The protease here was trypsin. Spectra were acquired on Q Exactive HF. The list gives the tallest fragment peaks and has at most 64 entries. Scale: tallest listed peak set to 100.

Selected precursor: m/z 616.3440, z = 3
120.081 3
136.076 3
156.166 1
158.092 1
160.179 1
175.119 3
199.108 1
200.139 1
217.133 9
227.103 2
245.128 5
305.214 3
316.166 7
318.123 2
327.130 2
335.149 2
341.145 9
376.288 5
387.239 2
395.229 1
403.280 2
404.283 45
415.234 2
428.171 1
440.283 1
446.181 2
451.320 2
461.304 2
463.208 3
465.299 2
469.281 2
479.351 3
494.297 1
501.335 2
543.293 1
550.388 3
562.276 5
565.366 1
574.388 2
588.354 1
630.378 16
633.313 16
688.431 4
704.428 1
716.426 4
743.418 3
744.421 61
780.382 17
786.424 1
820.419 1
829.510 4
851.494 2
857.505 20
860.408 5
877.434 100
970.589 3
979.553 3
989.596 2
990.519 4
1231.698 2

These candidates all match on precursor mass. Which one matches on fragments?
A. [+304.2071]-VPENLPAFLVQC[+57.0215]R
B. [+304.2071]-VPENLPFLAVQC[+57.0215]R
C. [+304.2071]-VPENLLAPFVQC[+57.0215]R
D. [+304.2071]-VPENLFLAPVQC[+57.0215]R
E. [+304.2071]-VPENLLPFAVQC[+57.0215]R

[+304.2071]-VPENLLPFAVQC[+57.0215]R, labeled E.

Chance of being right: 99%
What each peak is:
| m/z | ion |
|---|---|
| 120.081 | Imm-F |
| 158.092 | y1-NH3+ |
| 175.119 | y1+ |
| 199.108 | int PE-CO |
| 217.133 | int PF-CO |
| 227.103 | int PE |
| 245.128 | int PF |
| 305.214 | intact tag |
| 316.166 | int PFA |
| 318.123 | y2-NH3+ |
| 335.149 | y2+ |
| 341.145 | int PEN |
| 376.288 | a1+ |
| 404.283 | b1+ |
| 415.234 | int PFAV |
| 446.181 | y3-NH3+ |
| 463.208 | y3+ |
| 501.335 | b2+ |
| 543.293 | int PFAVQ |
| 562.276 | y4+ |
| 630.378 | b3+ |
| 633.313 | y5+ |
| 716.426 | a4+ |
| 744.421 | b4+ |
| 780.382 | y6+ |
| 829.510 | a5+ |
| 857.505 | b5+ |
| 860.408 | y7-NH3+ |
| 877.434 | y7+ |
| 970.589 | b6+ |
| 990.519 | y8+ |